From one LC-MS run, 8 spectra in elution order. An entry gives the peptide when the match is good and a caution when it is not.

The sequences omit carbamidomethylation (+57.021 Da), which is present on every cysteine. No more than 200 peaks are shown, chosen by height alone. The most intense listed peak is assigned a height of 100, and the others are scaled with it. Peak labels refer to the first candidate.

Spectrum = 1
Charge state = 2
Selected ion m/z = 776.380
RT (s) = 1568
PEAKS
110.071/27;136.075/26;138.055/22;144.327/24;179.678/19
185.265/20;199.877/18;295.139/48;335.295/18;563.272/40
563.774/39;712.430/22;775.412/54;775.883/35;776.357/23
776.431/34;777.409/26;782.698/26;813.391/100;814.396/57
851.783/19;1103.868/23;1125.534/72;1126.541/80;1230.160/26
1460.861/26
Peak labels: [(813.391, "y8"), (1125.534, "y11 +PSQ"), (563.272, "y11++"), (563.774, "y11++ isotope"), (814.396, "y8 isotope"), (1126.541, "y11 isotope")]
Candidates, best first:
  ESPLPSQPGNQGGQR - 60%

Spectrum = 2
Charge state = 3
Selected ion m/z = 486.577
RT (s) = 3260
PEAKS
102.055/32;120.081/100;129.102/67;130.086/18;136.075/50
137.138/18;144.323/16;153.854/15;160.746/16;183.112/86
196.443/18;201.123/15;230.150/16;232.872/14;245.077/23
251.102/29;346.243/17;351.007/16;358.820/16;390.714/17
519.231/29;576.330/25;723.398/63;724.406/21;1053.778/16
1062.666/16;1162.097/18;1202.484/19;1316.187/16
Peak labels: [(723.398, "y6"), (390.714, "y7++ +G"), (129.102, "y1-H2O"), (130.086, "y1-NH3"), (230.150, "a2"), (102.055, "Imm-E"), (120.081, "Imm-F"), (724.406, "y6 isotope")]
Candidates, best first:
  KEAFSDGMMSVKK - 60%

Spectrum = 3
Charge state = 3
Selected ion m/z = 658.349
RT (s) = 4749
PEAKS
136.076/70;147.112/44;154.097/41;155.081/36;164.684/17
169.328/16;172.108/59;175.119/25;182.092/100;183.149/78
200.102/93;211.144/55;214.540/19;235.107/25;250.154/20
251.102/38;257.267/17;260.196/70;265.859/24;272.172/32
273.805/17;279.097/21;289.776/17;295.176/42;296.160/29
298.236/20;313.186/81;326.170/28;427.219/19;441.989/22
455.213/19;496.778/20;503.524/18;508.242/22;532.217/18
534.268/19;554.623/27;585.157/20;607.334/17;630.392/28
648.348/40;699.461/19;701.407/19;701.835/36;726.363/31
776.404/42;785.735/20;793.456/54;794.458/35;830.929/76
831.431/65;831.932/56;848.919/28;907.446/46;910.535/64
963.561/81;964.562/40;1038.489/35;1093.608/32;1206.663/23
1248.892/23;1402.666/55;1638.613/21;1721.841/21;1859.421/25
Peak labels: [(147.112, "y1 +K"), (260.196, "y2 +I"), (630.392, "y5 +VRD"), (793.456, "y6 +Y"), (963.561, "y8 +GI"), (830.929, "y14++"), (200.102, "b2 +QA"), (313.186, "b3 +I"), (182.092, "b2-H2O"), (295.176, "b3-H2O"), (296.160, "b3-NH3"), (172.108, "a2"), (183.149, "internal IP-CO"), (211.144, "internal IP"), (326.170, "internal PLD"), (455.213, "internal PLDE"), (534.268, "internal YVRD"), (136.076, "Imm-Y"), (794.458, "y6 isotope"), (831.431, "y14++ isotope"), (831.932, "y14++ 2nd isotope"), (964.562, "y8 isotope")]
Candidates, best first:
  QAIPLDENEGIYVRDIK - 99%

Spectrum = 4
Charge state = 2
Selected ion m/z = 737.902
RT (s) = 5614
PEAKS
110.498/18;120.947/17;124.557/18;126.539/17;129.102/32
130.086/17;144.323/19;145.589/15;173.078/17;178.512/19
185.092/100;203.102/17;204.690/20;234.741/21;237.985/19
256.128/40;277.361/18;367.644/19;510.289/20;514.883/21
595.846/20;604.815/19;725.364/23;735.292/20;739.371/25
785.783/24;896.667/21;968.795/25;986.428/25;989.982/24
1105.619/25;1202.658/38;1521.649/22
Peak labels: -
Candidates, best first: unidentified

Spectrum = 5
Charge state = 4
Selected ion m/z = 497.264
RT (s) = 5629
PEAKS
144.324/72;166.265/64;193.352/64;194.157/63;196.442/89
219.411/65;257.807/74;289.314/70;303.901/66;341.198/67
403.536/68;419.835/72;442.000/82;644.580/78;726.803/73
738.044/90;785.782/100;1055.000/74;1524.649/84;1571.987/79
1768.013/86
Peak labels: -
Candidates, best first: no confident match

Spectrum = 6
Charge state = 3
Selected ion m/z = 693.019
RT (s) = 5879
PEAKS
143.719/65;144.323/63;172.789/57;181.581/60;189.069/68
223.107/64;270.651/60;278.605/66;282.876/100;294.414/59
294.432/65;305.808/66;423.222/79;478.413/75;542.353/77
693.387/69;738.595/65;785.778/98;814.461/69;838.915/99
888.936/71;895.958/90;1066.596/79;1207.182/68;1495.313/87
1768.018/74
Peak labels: [(423.222, "y3 +FEK"), (838.915, "y14++"), (189.069, "b2 +MG")]
Candidates, best first:
  MGVLNVGQRIEEQAEFEK - 60%

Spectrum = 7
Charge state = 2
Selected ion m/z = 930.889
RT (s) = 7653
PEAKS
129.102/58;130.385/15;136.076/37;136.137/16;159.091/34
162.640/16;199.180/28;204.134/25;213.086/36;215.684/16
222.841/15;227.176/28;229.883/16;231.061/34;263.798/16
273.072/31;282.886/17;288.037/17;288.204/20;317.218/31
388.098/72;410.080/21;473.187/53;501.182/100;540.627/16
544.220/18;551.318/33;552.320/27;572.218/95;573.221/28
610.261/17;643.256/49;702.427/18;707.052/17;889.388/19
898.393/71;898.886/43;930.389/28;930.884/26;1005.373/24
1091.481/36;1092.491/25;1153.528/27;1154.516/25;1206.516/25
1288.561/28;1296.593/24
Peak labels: -
Candidates, best first: unknown

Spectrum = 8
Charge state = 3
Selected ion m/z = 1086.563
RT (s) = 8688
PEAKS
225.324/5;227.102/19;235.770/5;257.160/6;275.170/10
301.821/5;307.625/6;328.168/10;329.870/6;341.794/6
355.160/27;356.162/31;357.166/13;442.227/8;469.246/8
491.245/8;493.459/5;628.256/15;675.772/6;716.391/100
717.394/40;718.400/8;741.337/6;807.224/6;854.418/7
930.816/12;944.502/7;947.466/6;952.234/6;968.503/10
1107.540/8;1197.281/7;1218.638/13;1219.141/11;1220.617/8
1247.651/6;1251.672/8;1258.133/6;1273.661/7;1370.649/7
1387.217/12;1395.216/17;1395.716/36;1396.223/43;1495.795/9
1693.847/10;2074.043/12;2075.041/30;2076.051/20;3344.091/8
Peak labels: [(275.170, "y2 +QK"), (491.245, "y4 +TD"), (716.391, "y6 +PK"), (944.502, "y8 +ID"), (1251.672, "y11 +GHI"), (968.503, "y18++"), (1395.216, "y26++"), (356.162, "b3 +[Gln->pyro-Glu]-QML"), (469.246, "b4 +L"), (257.160, "y2-H2O"), (1273.661, "y24-NH3++"), (328.168, "a3"), (355.160, "internal PEQ"), (442.227, "internal LEAQ"), (628.256, "internal PEQSAD"), (357.166, "b3 isotope"), (717.394, "y6 isotope"), (718.400, "y6 2nd isotope"), (1395.716, "y26++ isotope"), (1396.223, "y26++ 2nd isotope")]
Candidates, best first:
  [Gln->pyro-Glu]-QMLLPEQSADLLLEAQAATGHIIDPKTDQK - 90%

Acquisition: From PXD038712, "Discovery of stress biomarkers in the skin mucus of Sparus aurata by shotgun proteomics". This sample is of Sparus aurata origin. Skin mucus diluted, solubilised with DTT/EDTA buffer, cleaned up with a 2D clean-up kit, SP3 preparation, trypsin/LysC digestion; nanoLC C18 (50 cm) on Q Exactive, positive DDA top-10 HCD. The sample: material: skin mucus; treatment: hypoxia. The enzyme used for digestion was trypsin. Mass spectrometer: Q Exactive.